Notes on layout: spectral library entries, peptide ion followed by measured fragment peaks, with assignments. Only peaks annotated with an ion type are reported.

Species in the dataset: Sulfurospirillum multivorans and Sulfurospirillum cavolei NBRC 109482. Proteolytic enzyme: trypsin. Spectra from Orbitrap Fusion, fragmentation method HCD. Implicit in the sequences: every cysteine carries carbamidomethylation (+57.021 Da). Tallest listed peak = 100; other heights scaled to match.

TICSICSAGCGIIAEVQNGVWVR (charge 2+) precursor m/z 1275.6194
133.043: 28 (imm(C(cam)))
175.119: 73 (y(1))
187.144: 21 (a(2))
197.128: 16 (b(2)-H2O)
215.139: 31 (b(2))
274.187: 22 (y(2))
361.153: 22 (int ICS)
375.170: 39 (b(3))
444.192: 59 (b(4)-H2O)
460.266: 77 (y(3))
462.201: 29 (b(4))
547.294: 20 (a(5))
557.276: 19 (b(5)-H2O)
559.336: 15 (y(4))
575.286: 18 (b(5))
616.358: 28 (y(5))
730.401: 36 (y(6))
858.459: 59 (y(7))
957.524: 46 (y(8))
1086.572: 53 (y(9))
1149.443: 16 (b(11)-H2O)
1157.608: 100 (y(10))
1266.619: 16 (prec-H2O^2+)
1270.696: 84 (y(11))
1440.801: 46 (y(13))
1657.853: 44 (y(15))
1728.887: 20 (y(16))
1815.909: 20 (y(17))
ID confidence: very strong, 99%

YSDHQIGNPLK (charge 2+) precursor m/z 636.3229
110.071: 19 (imm(H))
129.102: 41 (y(1)-H2O)
130.086: 22 (y(1)-NH3)
136.076: 27 (imm(Y))
147.113: 46 (y(1))
183.149: 16 (int PL-CO)
211.144: 6 (int PL)
223.108: 9 (a(2))
225.098: 5 (int DH-CO)
251.103: 5 (b(2))
253.093: 7 (int DH)
260.197: 11 (y(2))
266.125: 6 (int HQ)
340.125: 3 (int SDH)
348.119: 3 (b(3)-H2O)
357.250: 46 (y(3))
381.152: 5 (int DHQ)
413.214: 3 (int QIGN)
449.196: 3 (b(8)-H2O^2+)
449.687: 8 (b(8)-NH3^2+)
453.762: 33 (y(8)^2+)
458.202: 20 (b(8)^2+)
468.184: 4 (int SDHQ)
471.292: 5 (y(4))
475.194: 18 (a(4))
498.214: 3 (b(9)-NH3^2+)
503.189: 16 (b(4))
506.728: 14 (b(9)^2+)
511.275: 16 (y(9)^2+)
528.314: 30 (y(5))
545.786: 4 (y(10)-H2O^2+)
554.791: 27 (y(10)^2+)
613.237: 4 (b(5)-H2O)
627.318: 19 (prec-H2O^2+)
631.248: 34 (b(5))
641.399: 33 (y(6))
716.338: 5 (a(6))
744.332: 21 (b(6))
752.430: 16 (y(7)-NH3)
769.458: 22 (y(7))
801.354: 11 (b(7))
887.402: 5 (a(8))
897.385: 9 (b(8)-H2O)
898.368: 12 (b(8)-NH3)
906.517: 11 (y(8))
915.397: 100 (b(8))
1012.447: 5 (b(9))
1021.544: 11 (y(9))
1097.542: 3 (a(10))
1108.510: 3 (b(10)-NH3)
1108.575: 4 (y(10))
1125.533: 11 (b(10))
ID confidence: very strong, 99%

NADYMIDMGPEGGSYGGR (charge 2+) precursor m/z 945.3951
136.076: 18 (imm(Y))
158.092: 13 (a(2))
169.061: 6 (b(2)-NH3)
175.119: 8 (y(1))
186.087: 53 (b(2))
232.140: 3 (y(2))
244.093: 2 (int EGG)
251.102: 4 (int SY)
267.116: 5 (int YM-CO)
279.097: 12 (int DY)
283.104: 4 (b(3)-H2O)
284.088: 5 (b(3)-NH3)
289.162: 9 (y(3))
295.111: 7 (int YM)
301.114: 41 (b(3))
350.135: 7 (int ADY)
360.158: 5 (int MID)
410.138: 9 (int DYM)
436.183: 10 (a(4))
447.151: 6 (b(4)-NH3)
452.225: 7 (y(4))
464.178: 34 (b(4))
481.176: 2 (int ADYM)
523.222: 7 (int DYMI)
539.258: 4 (y(5))
567.224: 4 (a(5))
578.192: 10 (b(5)-NH3)
595.219: 27 (b(5))
596.279: 5 (y(6))
653.301: 25 (y(7))
691.278: 3 (b(6)-NH3)
708.302: 9 (b(6))
823.329: 6 (b(7))
879.396: 56 (y(9))
918.406: 3 (y(10)-H2O)
919.386: 3 (y(10)-NH3)
936.418: 100 (y(10))
1067.458: 52 (y(11))
1164.474: 4 (y(12)-H2O)
1165.462: 2 (y(12)-NH3)
1182.485: 90 (y(12))
1295.570: 43 (y(13))
1426.610: 21 (y(14))
1589.673: 6 (y(15))
ID confidence: very strong, 99%

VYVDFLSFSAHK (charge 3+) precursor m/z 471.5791
110.071: 16 (imm(H))
120.081: 47 (imm(F))
129.102: 10 (y(1)-H2O)
130.086: 7 (y(1)-NH3)
136.076: 100 (imm(Y))
147.113: 7 (y(1))
173.129: 2 (int LS-CO)
187.108: 8 (int VD-CO)
201.124: 5 (int LS)
207.113: 7 (int SF-CO)
209.103: 4 (int AH)
215.103: 14 (int VD)
233.165: 9 (int FL-CO)
235.108: 16 (int SF)
235.144: 87 (a(2))
261.160: 4 (int FL)
263.103: 12 (int DF)
263.139: 27 (b(2))
266.161: 13 (y(2)-H2O)
278.125: 2 (int SAH-H2O)
284.172: 24 (y(2))
295.158: 2 (y(5)^2+)
296.135: 5 (int SAH)
330.181: 2 (int FLS-H2O)
338.675: 2 (y(6)^2+)
348.192: 2 (int FLS)
355.209: 8 (y(3))
362.171: 22 (int VDF)
376.187: 5 (int DFL)
378.166: 17 (int YVD)
395.216: 2 (y(7)^2+)
424.231: 2 (y(4)-H2O)
435.223: 4 (int LSFS)
442.241: 21 (y(4))
443.204: 4 (int FSAH)
463.219: 2 (int DFLS)
468.751: 4 (y(8)^2+)
475.256: 2 (int VDFL)
477.235: 5 (b(4))
525.235: 7 (int YVDF)
526.265: 4 (y(9)^2+)
571.300: 3 (y(5)-H2O)
575.800: 2 (y(10)^2+)
589.310: 20 (y(5))
596.309: 3 (a(5))
624.304: 3 (b(5))
658.332: 7 (y(6)-H2O)
676.342: 67 (y(6))
771.416: 4 (y(7)-H2O)
789.427: 23 (y(7))
918.484: 3 (y(8)-H2O)
936.495: 15 (y(8))
1033.512: 5 (y(9)-H2O)
1051.522: 27 (y(9))
1150.590: 2 (y(10))
ID confidence: very strong, 99%

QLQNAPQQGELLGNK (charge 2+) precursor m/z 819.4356
101.071: 7 (a(1))
129.102: 25 (y(1)-H2O)
130.086: 5 (y(1)-NH3)
147.113: 14 (y(1))
187.071: 5 (int GE)
214.155: 22 (a(2))
224.139: 8 (b(2)-H2O)
225.123: 10 (b(2)-NH3)
226.118: 8 (int PQ)
242.150: 12 (b(2))
243.109: 12 (int QN)
243.145: 3 (y(2)-H2O)
244.129: 3 (y(2)-NH3)
261.155: 8 (y(2))
283.140: 5 (int NAP)
297.119: 4 (int QGE-H2O)
314.145: 9 (int QNA)
315.130: 5 (int QGE)
318.177: 31 (y(3))
352.198: 8 (b(3)-H2O)
353.182: 18 (b(3)-NH3)
354.177: 7 (int PQQ)
370.208: 11 (b(3))
411.199: 3 (int QNAP)
427.230: 4 (int LQNA)
431.261: 16 (y(4))
466.241: 7 (b(4)-H2O)
467.225: 21 (b(4)-NH3)
484.252: 4 (b(4))
527.294: 4 (a(5))
533.780: 4 (y(10)-NH3^2+)
537.278: 17 (b(5)-H2O)
538.262: 40 (b(5)-NH3)
540.242: 7 (int PQQGE)
542.294: 12 (y(10)^2+)
544.346: 9 (y(5))
555.288: 8 (b(5))
577.811: 3 (y(11)^2+)
653.325: 9 (int PQQGEL)
673.388: 4 (y(6))
689.857: 4 (y(13)-H2O^2+)
698.863: 4 (y(13)^2+)
730.410: 19 (y(7))
810.429: 26 (prec-H2O^2+)
841.438: 5 (y(8)-NH3)
858.469: 10 (y(8))
969.500: 3 (y(9)-NH3)
986.523: 6 (y(9))
1065.568: 6 (y(10)-H2O)
1066.558: 7 (y(10)-NH3)
1076.514: 3 (b(10)-H2O)
1083.579: 100 (y(10))
1154.614: 16 (y(11))
1268.660: 17 (y(12))
1379.696: 6 (y(13)-NH3)
1396.721: 7 (y(13))
ID confidence: very strong, 99%